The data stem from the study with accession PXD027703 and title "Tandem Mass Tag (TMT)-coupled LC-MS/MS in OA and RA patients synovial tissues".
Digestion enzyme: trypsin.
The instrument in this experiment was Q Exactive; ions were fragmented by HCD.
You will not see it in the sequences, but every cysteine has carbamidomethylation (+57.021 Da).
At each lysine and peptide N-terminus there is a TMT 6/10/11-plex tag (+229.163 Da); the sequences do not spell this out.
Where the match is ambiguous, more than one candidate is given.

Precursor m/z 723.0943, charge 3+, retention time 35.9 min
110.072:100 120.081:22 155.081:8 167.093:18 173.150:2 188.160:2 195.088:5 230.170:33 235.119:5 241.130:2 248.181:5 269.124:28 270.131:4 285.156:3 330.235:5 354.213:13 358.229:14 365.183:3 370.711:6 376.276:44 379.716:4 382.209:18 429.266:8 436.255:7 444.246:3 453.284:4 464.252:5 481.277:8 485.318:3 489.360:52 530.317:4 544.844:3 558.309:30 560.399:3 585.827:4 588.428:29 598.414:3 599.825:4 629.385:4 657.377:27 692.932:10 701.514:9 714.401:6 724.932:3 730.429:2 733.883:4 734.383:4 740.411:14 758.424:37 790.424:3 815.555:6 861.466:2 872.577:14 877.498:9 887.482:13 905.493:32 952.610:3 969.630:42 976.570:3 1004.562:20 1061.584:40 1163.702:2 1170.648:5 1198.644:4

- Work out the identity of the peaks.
  376.276 = y1 +K, 489.360 = y2 +I, 588.428 = y3 +V, 701.514 = y4 +L, 815.555 = y5 +N, 872.577 = y6 +G, 969.630 = y7 +P, 485.318 = y7(2+), 1163.702 = y9 +GH, 358.229 = b1 +Q, 429.266 = b2 +A, 558.309 = b3 +E, 657.377 = b4 +V, 758.424 = b5 +T, 905.493 = b6 +F, 1004.562 = b7 +V, 1061.584 = b8 +G, 1198.644 = b9 +H, 599.825 = b9(2+), 733.883 = b12(2+) +PGN, 790.424 = b13(2+) +L, 952.610 = y7-NH3, 740.411 = b5-H2O, 887.482 = b6-H2O, 330.235 = a1, 530.317 = a3, 629.385 = a4, 730.429 = a5, 877.498 = a6, 976.570 = a7, 1170.648 = a9, 155.081 = internal PG, 167.093 = internal GH-CO, 195.088 = internal GH, 235.119 = internal HP, 269.124 = internal PGN, 285.156 = internal GNL, 382.209 = internal PGNL, 481.277 = internal PGNLV, 110.072 = H immonium, 120.081 = F immonium, 230.170 = intact tag, 734.383 = b12(2+) M+1

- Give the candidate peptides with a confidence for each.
  QAEVTFVGHPGNLVIK (0.99)

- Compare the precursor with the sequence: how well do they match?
  The calculated m/z is 723.0928, so the error is +2.0 ppm.

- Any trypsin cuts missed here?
  No missed cleavages.